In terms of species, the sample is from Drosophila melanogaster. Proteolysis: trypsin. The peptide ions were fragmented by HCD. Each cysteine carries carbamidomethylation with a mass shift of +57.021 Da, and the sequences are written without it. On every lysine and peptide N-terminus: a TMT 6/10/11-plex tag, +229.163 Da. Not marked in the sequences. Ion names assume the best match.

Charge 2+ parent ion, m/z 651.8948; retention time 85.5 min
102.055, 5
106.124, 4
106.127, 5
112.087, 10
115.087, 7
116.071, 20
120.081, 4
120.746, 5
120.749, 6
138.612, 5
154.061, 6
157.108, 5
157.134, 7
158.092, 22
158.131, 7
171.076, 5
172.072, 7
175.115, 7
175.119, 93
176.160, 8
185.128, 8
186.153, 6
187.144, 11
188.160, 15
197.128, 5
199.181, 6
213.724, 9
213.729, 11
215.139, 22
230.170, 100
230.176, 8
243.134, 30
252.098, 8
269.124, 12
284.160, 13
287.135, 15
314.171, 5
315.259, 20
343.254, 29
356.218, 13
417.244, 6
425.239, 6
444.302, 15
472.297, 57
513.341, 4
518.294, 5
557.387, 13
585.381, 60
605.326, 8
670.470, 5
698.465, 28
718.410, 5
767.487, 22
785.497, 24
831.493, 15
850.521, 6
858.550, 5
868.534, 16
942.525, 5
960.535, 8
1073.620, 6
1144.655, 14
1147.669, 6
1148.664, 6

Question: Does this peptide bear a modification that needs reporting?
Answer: Nope.

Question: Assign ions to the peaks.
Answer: 175.119 y1, 417.244 y3, 518.294 y4, 605.326 y5, 718.410 y6, 831.493 y7, 960.535 y8, 343.254 b1, 472.297 b2, 585.381 b3, 698.465 b4, 785.497 b5, 157.108 y1-H2O, 158.092 y1-NH3, 287.135 y2-NH3, 942.525 y8-H2O, 767.487 b5-H2O, 868.534 b6-H2O, 315.259 a1, 444.302 a2, 557.387 a3, 670.470 a4, 187.144 internal-TI-CO, 197.128 internal-TI-H2O, 215.139 internal-TI, 243.134 internal-EL, 356.218 internal-ELL, 102.055 immonium E, 112.087 immonium R-NH3, 230.170 tag ion

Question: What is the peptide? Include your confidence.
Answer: LELLSTIER (prob. 99%)